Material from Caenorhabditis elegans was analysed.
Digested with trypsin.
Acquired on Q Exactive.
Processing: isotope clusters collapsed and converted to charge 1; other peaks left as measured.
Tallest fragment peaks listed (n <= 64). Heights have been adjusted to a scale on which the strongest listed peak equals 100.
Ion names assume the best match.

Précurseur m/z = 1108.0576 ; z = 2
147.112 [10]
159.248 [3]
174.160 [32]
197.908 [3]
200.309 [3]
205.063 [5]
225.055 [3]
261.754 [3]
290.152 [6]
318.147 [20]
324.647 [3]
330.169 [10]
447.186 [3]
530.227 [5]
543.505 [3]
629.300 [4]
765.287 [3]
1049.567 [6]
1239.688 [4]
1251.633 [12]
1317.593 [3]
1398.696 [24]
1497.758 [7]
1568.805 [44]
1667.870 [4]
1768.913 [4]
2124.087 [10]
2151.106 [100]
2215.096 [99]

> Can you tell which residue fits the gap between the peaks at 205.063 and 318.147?
Peak-to-peak difference 113.084; matches leucine or isoleucine (L/I), residue mass 113.084.

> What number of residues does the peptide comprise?
Residues: 20.

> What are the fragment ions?
147.112 -> y1; 1049.567 -> y9; 1251.633 -> y11; 1398.696 -> y12; 1497.758 -> y13; 1568.805 -> y14; 1667.870 -> y15; 1768.913 -> y16; 205.063 -> b2; 318.147 -> b3; 447.186 -> b4; 530.227 -> b5-H2O; 629.300 -> b6-H2O; 290.152 -> a3; 2215.096 -> parent

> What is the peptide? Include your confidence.
M[Oxidation]GIETVAVFSDADRNSLFVK 99%

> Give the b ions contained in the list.
b2, b3 and b4.

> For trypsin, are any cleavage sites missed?
Count: 1. Location: after R14.